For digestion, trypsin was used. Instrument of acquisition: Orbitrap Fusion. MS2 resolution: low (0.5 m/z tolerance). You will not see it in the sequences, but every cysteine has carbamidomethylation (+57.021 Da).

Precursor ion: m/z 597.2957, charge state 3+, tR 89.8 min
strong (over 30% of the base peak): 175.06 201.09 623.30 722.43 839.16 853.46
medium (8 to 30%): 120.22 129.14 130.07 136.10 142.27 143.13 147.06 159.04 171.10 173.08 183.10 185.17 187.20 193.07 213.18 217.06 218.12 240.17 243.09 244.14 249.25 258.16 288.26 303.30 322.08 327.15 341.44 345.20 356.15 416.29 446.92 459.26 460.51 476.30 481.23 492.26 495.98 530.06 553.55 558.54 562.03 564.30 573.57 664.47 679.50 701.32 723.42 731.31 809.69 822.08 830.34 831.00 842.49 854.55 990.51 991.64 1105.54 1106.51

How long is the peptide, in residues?
Residue count: 15.

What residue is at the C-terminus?
Residue: arginine (R).

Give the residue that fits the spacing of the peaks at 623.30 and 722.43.
It works out to 99.13, which fits valine (V) (residue mass 99.07).

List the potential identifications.
LSEQNLDHMVMGIFR
Confidence: 0.99
Runners-up: none close

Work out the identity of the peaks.
722.43 [y6], 839.16 [y14^2], 175.06 [y1], 853.46 [y7], 623.30 [y5], 201.09 [b2], 495.98 [y8^2], 492.26 [y4], 173.08 [a2], 990.51 [y8], 1105.54 [y9], 854.55 [y7 13C], 553.55 [y9^2], 183.10 [b2-H2O], 322.08 [y2], 723.42 [y6 13C], 731.31 [y12^2]

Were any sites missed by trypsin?
No site was missed.